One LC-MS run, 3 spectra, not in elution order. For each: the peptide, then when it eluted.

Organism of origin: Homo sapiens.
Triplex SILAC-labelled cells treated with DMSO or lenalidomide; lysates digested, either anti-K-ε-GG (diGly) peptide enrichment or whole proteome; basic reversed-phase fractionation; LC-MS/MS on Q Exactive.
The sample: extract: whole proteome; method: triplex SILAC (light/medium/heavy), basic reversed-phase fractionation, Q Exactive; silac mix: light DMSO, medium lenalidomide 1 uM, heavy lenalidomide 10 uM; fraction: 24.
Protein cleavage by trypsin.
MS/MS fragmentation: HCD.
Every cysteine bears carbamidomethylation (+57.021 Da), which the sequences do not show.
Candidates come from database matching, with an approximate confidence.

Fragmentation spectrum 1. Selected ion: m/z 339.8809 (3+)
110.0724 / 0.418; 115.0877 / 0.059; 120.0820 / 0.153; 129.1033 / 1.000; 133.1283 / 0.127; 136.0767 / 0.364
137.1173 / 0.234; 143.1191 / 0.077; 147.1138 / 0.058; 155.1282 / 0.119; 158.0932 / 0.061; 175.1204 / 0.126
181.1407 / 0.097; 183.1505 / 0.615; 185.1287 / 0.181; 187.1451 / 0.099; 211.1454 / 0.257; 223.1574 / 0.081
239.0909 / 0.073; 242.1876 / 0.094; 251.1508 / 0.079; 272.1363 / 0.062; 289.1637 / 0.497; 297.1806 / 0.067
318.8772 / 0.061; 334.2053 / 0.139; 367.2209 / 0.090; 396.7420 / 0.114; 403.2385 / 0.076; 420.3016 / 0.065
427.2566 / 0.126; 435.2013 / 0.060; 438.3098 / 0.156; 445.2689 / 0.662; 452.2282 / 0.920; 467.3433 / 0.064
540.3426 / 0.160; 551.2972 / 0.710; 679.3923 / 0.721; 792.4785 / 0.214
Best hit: KPLKVYGGR 0.99
What each peak is: y_1 = 175.12, y_3 = 289.16, y_4 = 452.23, y_5 = 551.30, y_6 = 679.39, y_7 = 792.48, y_7^2 = 396.74, y_8^2 = 445.27, y_8^3 = 297.18, y_1-NH3 = 158.09, y_3-NH3 = 272.14, y_4-NH3 = 435.20, precursor-NH3^3 = 334.21, int(PL-CO) = 183.15, int(PL) = 211.15, int(LK) = 242.19, int(PLKV) = 438.31, immonium Y = 136.08
Retention time: 16.0 min

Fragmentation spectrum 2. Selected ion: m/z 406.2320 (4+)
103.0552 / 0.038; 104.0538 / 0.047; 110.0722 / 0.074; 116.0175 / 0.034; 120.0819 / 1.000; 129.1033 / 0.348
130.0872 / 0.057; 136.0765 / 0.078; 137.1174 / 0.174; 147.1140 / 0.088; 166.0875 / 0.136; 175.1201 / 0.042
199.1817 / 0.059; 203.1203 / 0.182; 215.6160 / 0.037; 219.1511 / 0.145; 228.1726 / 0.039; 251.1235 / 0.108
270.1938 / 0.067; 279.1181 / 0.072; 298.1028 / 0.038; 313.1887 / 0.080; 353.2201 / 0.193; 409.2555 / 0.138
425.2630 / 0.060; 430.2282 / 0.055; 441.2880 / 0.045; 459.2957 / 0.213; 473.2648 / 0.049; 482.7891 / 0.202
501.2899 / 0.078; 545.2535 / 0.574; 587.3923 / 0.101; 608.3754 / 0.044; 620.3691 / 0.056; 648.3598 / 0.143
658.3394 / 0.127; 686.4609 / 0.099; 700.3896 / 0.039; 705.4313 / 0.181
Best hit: RLCDLFMVKPSKK 0.99
What each peak is: y_1 = 147.11, y_4 = 459.30, y_5 = 587.39, y_6 = 686.46, y_7^2 = 409.26, y_8^2 = 482.79, b_2 = 270.19, b_3 = 430.23, b_3^2 = 215.62, b_4 = 545.25, b_5 = 658.34, y_1-H2O = 129.10, y_1-NH3 = 130.09, y_4-H2O = 441.29, int(VK) = 228.17, int(FM-CO) = 251.12, int(FM) = 279.12, int(KPS) = 313.19, immonium M = 104.05, immonium F = 120.08
Retention time: 49.1 min

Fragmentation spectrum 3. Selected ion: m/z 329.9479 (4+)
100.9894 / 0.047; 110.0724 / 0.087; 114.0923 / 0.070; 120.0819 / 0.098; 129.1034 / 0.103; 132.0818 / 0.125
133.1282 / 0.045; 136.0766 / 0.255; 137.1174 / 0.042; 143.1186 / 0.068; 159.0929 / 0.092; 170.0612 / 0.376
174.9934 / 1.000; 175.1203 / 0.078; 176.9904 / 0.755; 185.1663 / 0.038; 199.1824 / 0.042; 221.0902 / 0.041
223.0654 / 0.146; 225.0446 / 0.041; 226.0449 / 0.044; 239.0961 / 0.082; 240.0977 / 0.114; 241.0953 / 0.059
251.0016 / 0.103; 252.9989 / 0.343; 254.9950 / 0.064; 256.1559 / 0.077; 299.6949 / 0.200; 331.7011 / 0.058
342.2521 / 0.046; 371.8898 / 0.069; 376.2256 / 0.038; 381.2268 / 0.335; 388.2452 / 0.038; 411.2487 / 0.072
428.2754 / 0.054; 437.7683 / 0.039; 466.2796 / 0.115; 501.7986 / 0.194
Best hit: WKAGLYGLPRR 0.99
What each peak is: y_1 = 175.12, y_3 = 428.28, y_5^2 = 299.69, y_6^2 = 381.23, y_7^2 = 437.77, y_8^2 = 466.28, y_9^2 = 501.80, y_3-NH3 = 411.25, immonium Y = 136.08, immonium W = 159.09
Retention time: 44.3 min